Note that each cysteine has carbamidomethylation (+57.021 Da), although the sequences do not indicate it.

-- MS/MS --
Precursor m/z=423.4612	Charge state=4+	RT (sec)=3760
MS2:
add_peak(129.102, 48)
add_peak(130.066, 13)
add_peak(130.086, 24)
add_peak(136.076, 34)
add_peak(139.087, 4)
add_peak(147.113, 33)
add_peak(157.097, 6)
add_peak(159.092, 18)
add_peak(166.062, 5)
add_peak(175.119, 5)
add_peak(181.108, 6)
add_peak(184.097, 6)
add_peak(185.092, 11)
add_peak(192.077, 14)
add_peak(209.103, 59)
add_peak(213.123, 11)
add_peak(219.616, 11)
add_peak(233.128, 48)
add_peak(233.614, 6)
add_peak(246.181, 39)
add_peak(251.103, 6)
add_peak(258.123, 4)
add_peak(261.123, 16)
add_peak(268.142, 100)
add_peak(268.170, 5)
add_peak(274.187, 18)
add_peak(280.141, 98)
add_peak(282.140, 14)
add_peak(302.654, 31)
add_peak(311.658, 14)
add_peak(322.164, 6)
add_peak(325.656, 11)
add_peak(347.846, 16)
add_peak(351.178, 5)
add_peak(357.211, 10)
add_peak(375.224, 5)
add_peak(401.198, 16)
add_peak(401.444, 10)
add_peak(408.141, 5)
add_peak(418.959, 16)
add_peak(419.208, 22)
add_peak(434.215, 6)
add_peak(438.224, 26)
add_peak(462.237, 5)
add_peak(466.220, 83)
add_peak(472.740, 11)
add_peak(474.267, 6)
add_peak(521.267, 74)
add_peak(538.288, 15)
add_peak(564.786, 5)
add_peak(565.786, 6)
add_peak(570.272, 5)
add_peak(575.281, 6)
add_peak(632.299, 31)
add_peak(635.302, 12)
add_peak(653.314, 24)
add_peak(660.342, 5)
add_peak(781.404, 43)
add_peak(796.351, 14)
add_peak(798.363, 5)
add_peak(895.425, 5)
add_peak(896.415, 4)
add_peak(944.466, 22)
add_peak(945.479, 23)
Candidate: AHAWPSPYKDYEVK
Certainty: 0.99
Molecular formula: C80H111N19O22
Explained intensity: 72%
Cleavages seen: 12 of 13
Protein: Retinoic acid-induced protein 3 (GPRC5A, Q8NFJ5)
Position in protein: 340-353
Organism: Homo sapiens
Precursor neutral mass: 1689.816 Da
Order not fixed by the main ion series: A1-H2
Annotated peaks: 129.102 [y1-H2O] | 130.086 [y1-NH3] | 136.076 [imm(Y)] | 147.113 [y1] | 157.097 [internal PS-CO] | 159.092 [imm(W)] | 181.108 [a2] | 185.092 [internal PS] | 209.103 [b2] | 233.128 [internal PY-CO] | 233.614 [b4^2+] | 246.181 [y2] | 258.123 [internal AW] | 261.123 [internal PY] | 280.141 [b3] | 282.140 [b5^2+] | 325.656 [b6^2+] | 347.846 [y8^3+] | 357.211 [y3-H2O] | 375.224 [y3] | 408.141 [internal DYE] | 418.959 [parent-H2O^4+] | 419.208 [parent-NH3^4+] | 438.224 [a4] | 466.220 [b4] | 472.740 [y7^2+] | 521.267 [y8^2+] | 538.288 [y4] | 564.786 [y9^2+] | 632.299 [b6-H2O] | 635.302 [y5-H2O] | 653.314 [y5] | 781.404 [y6] | 796.351 [internal PYKDYE] | 944.466 [y7]

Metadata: The sample derives from Homo sapiens. Sample conditions: strain: OVCAR433; material: exosomes from cell culture; health: epithelial ovarian cancer; method: Q Exactive LC-MS/MS. Digest: trypsin. Dissociation method: HCD.